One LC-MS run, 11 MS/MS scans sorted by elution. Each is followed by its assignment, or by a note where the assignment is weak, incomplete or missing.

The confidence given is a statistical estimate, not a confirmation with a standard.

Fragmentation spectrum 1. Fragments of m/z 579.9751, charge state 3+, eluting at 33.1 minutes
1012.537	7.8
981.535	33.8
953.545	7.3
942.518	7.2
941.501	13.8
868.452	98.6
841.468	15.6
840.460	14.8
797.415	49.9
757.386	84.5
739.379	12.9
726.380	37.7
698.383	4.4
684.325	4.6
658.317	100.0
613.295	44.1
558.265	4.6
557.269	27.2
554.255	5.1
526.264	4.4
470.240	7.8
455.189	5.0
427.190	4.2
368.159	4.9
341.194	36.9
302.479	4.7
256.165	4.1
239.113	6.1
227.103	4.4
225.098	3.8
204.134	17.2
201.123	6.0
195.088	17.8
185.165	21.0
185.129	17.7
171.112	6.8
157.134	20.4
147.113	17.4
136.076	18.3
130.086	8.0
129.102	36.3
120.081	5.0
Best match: ERTPELAAIVTSEHGK
Probability: 99%
Modifications: none; Precursor mass error: -1.3 ppm; Cleavages seen: 11 of 15; Measured neutral mass: 1736.903 Da
Ion assignments: 658.317 is y6, 868.452 is b8, 757.386 is y7, 797.415 is b7, 613.295 is b5, 726.380 is b6, 341.194 is y3, 129.102 is y1-H2O, 981.535 is b9, 557.269 is y5, 157.134 is internal LA-CO, 195.088 is internal HG, 185.129 is internal LA, 147.113 is y1, 204.134 is y2, 841.468 is a8 isotope, 840.460 is a8, 941.501 is y9, 739.379 is y7-H2O, 130.086 is y1-NH3, 1012.537 is y10, 470.240 is y4, 953.545 is a9, 201.123 is internal VT, 455.189 is internal TSEH, 698.383 is a6, 227.103 is internal PE, 256.165 is internal LAA

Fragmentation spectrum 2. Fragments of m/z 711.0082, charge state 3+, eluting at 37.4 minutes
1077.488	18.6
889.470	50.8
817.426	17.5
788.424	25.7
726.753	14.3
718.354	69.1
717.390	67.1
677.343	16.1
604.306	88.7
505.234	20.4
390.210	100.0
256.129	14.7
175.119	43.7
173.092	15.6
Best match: GRDGYKYSDAETAIVDGASR
Probability: 90%
Modifications: none; Precursor mass error: +2.3 ppm; Cleavages seen: 8 of 19; Measured neutral mass: 2130.003 Da
Ion assignments: 390.210 is y4, 604.306 is y6, 717.390 is y7, 889.470 is y9, 175.119 is y1, 788.424 is y8, 505.234 is y5, 677.343 is b6, 173.092 is internal TA

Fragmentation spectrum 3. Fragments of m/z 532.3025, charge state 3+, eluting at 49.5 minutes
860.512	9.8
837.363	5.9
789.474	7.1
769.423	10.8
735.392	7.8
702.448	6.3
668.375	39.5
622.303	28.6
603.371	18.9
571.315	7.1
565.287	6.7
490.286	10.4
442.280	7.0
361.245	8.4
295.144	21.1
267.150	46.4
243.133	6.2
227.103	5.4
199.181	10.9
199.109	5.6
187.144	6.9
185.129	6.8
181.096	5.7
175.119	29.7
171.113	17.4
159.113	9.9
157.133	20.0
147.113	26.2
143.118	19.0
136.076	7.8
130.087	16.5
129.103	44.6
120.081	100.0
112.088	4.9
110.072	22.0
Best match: VGRHDGIASVIETLK
Probability: 99%
Modifications: none; Precursor mass error: +1.1 ppm; Cleavages seen: 9 of 14; Measured neutral mass: 1593.886 Da
Ion assignments: 129.103 is a2, 622.303 is b6, 147.113 is y1, 110.072 is Imm-H, 603.371 is y5, 130.087 is y1-NH3, 490.286 is y4, 860.512 is y8, 361.245 is y3, 735.392 is b7, 789.474 is y7, 565.287 is b5, 702.448 is y6, 112.088 is Imm-R-NH3

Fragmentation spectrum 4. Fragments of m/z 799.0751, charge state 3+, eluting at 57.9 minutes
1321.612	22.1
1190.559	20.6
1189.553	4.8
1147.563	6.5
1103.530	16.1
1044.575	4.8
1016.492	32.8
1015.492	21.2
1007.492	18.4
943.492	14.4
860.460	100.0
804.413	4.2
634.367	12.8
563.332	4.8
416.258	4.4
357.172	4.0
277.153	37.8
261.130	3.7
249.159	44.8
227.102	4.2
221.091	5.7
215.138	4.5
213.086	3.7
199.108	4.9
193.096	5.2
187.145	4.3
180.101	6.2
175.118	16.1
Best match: ARFEKGETLDQLM(+15.99)PEAFAAVR
Probability: 90%
Modifications: oxidation on M13; Precursor mass error: +1.4 ppm; Cleavages seen: 7 of 20; Measured neutral mass: 2394.203 Da
Ion assignments: 860.460 is y8, 1007.492 is y9, 175.118 is y1, 943.492 is y9-CH4SO, 634.367 is y6, 1147.563 is b10, 563.332 is y5, 416.258 is y4

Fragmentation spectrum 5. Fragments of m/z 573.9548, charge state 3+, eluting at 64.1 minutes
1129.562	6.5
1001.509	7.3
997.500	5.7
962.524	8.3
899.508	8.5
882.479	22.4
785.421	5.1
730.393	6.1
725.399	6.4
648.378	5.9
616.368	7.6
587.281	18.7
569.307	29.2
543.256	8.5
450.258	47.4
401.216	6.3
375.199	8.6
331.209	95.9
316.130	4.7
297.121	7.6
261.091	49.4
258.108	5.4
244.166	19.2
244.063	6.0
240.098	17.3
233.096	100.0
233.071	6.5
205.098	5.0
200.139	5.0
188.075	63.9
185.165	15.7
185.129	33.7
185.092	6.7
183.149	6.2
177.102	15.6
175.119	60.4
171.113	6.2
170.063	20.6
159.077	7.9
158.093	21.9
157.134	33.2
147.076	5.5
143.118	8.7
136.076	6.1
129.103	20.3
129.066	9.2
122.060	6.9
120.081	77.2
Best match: MEQGFLDPSRLDGVR
Probability: 90%
Modifications: none; Precursor mass error: +0.9 ppm; Cleavages seen: 4 of 14; Measured neutral mass: 1718.843 Da
Ion assignments: 233.096 is a2, 331.209 is y3, 120.081 is Imm-F, 175.119 is y1, 261.091 is b2, 450.258 is y8^2+, 569.307 is internal PSRLD, 882.479 is y8-NH3, 158.093 is y1-NH3, 240.098 is internal EQ-H2O, 177.102 is internal GF-CO, 899.508 is y8, 185.092 is internal PS, 730.393 is y13^2+, 997.500 is y9-NH3, 258.108 is internal EQ, 785.421 is y7-NH3, 205.098 is internal GF

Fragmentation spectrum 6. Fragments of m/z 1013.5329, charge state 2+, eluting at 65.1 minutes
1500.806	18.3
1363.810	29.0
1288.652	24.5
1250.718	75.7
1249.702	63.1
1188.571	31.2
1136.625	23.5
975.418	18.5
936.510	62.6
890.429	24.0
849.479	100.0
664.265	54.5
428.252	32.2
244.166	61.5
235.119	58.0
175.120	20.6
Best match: DAENPHILSLSPPLNPSPK
Probability: 90%
Modifications: none; Precursor mass error: -0.9 ppm; Cleavages seen: 7 of 18; Measured neutral mass: 2025.051 Da
Ion assignments: 849.479 is y8, 1249.702 is y12, 936.510 is y9, 244.166 is y2, 235.119 is internal PH, 664.265 is b6, 428.252 is y4, 890.429 is b8, 1136.625 is y11

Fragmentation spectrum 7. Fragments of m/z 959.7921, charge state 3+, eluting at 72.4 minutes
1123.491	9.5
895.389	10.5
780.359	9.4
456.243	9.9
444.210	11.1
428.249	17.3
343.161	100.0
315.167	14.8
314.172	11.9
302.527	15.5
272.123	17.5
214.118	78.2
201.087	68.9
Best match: AAAEITNLDLPERAAAM(+15.99)LDDQQM(+15.99)TEK
Probability: 60%
Close rivals: other, probability 40%
Measured neutral mass: 2876.354 Da
Ion assignments: 343.161 is b4, 214.118 is b3, 201.087 is internal AE, 272.123 is internal AAE, 428.249 is a5, 315.167 is a4, 314.172 is internal AEI, 444.210 is internal TNLD, 895.389 is y7, 456.243 is b5, 1123.491 is y9, 780.359 is y6

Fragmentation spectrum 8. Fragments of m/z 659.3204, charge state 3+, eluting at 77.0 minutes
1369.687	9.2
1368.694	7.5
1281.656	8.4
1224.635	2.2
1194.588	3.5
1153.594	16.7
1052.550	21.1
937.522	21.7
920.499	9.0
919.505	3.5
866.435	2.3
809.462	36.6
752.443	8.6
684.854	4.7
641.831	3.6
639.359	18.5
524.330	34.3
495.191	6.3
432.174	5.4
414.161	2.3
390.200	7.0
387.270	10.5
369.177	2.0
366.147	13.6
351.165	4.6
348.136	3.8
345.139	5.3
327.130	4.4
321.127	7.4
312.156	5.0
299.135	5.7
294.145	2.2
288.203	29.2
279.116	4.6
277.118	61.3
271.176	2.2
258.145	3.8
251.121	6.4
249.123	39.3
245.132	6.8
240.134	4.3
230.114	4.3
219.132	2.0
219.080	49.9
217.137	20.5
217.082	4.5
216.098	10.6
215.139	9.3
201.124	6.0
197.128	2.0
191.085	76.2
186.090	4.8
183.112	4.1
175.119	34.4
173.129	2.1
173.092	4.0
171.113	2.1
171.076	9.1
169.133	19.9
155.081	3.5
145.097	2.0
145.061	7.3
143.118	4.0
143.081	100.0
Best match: SMFELSGATDQGLDHVLR
Probability: 99%
Modifications: none; Precursor mass error: -3.8 ppm; Cleavages seen: 16 of 17; Measured neutral mass: 1974.939 Da
Ion assignments: 191.085 is a2, 277.118 is internal FE, 219.080 is b2, 249.123 is internal FE-CO, 809.462 is y7, 175.119 is y1, 524.330 is y4, 288.203 is y2, 937.522 is y8, 1052.550 is y9, 639.359 is y5, 1153.594 is y10, 366.147 is b3, 216.098 is internal SGA, 387.270 is y3, 1369.687 is y13 isotope, 920.499 is y8-NH3, 752.443 is y6, 1281.656 is y12, 1368.694 is y13, 145.061 is internal SG, 390.200 is internal FEL, 251.121 is internal MF-CO, 495.191 is b4, 201.124 is internal LS, 345.139 is internal TDQ, 684.854 is y13^2+, 279.116 is internal MF, 217.082 is internal TD, 327.130 is internal TDQ-H2O, 240.134 is internal LSG-H2O, 230.114 is internal GAT, 183.112 is internal LS-H2O, 173.092 is internal AT, 143.118 is internal GL-CO, 258.145 is internal LSG, 348.136 is b3-H2O, 919.505 is y8-H2O, 155.081 is internal AT-H2O, 1224.635 is y11, 271.176 is y2-NH3, 173.129 is internal LS-CO, 171.113 is internal GL, 145.097 is internal AT-CO

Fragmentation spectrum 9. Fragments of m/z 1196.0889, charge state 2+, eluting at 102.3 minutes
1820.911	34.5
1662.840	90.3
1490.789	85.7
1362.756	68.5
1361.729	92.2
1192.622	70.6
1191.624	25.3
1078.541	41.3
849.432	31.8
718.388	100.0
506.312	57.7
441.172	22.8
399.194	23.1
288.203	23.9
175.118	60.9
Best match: GAIGSDAGTGDGAGILTQMPDAFLR
Probability: 90%
Modifications: none; Precursor mass error: +4.0 ppm; Cleavages seen: 8 of 24; Measured neutral mass: 2390.163 Da
Ion assignments: 718.388 is y6, 1361.729 is y12, 175.118 is y1, 506.312 is y4, 1078.541 is y9, 849.432 is y7, 1191.624 is y10, 288.203 is y2

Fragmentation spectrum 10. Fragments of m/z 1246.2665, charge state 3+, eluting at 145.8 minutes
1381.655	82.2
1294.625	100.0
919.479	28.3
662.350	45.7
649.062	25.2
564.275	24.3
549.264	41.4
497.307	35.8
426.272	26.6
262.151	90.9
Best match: ALVAAALAEAEGMITDLDVDGDDVSPYDASVLTADSR
Probability: 60%
Close rivals: other, probability 40%
Measured neutral mass: 3735.778 Da
Ion assignments: 1294.625 is y12, 262.151 is y2, 1381.655 is y13, 662.350 is y6, 549.264 is y5, 497.307 is b6, 919.479 is y9, 426.272 is b5

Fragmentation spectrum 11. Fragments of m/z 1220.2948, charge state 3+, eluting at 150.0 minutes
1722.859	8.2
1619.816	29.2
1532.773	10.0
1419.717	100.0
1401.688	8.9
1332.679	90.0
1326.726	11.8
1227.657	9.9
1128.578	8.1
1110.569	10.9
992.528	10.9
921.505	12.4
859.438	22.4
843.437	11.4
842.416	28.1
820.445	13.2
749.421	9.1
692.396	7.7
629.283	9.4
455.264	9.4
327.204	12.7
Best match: NLVGAFWAPTAVVGDLDELASLSPNEATAGFAEVVK
Probability: 90%
Modifications: none; Precursor mass error: +1.6 ppm; Cleavages seen: 15 of 35; Measured neutral mass: 3657.863 Da
Ion assignments: 1419.717 is y14, 1332.679 is y13, 1619.816 is y16, 842.416 is b8-NH3, 859.438 is b8, 820.445 is y8, 327.204 is b3, 921.505 is y9, 1326.726 is b13, 1110.569 is b11-H2O, 992.528 is y10, 1532.773 is y15, 1227.657 is b12, 455.264 is b5, 749.421 is y7, 1401.688 is y14-H2O, 1128.578 is b11, 692.396 is y6

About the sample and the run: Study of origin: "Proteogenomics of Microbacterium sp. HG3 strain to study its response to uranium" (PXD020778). The sample comes from Microbacterium sp. Recorded for this sample: strain: HG3. Digestion: trypsin. Source instrument: Q Exactive HF.